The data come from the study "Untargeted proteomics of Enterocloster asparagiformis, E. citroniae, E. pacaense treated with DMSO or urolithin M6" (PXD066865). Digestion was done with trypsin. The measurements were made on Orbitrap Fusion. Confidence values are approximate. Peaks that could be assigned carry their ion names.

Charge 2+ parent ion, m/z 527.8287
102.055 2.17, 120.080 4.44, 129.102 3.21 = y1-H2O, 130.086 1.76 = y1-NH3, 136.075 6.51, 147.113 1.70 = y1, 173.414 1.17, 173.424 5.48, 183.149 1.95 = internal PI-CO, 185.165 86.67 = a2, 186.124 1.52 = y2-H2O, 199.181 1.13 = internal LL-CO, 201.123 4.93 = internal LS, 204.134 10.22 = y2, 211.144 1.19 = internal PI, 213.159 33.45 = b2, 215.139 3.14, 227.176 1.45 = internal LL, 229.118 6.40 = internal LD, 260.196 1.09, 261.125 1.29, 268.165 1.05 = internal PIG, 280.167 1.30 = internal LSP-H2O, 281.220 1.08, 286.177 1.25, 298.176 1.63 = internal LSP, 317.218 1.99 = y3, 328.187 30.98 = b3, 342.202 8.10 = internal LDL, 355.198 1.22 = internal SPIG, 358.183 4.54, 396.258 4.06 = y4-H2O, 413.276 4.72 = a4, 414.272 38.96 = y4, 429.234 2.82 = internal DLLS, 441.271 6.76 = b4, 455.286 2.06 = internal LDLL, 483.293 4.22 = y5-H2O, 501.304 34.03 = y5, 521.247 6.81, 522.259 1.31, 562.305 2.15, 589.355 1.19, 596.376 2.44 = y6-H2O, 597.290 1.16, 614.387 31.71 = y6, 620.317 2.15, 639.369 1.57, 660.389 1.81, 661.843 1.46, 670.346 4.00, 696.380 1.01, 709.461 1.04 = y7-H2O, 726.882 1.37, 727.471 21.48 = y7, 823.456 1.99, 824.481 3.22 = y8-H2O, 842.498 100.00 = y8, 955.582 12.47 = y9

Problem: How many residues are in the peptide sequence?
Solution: Its length is 10 residues.

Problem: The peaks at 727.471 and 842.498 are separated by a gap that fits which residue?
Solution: The peaks are 115.027 apart, matching aspartate (D) with residue mass 115.027.

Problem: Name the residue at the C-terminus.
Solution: K (lysine).

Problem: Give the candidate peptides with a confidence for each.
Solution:
  VLDLLSPIGK [99%]

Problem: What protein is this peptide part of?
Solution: Transcription termination factor Rho (rho, C0CU40, [Clostridium] asparagiforme), residues 348 to 357; number of other genes with the same peptide: 1.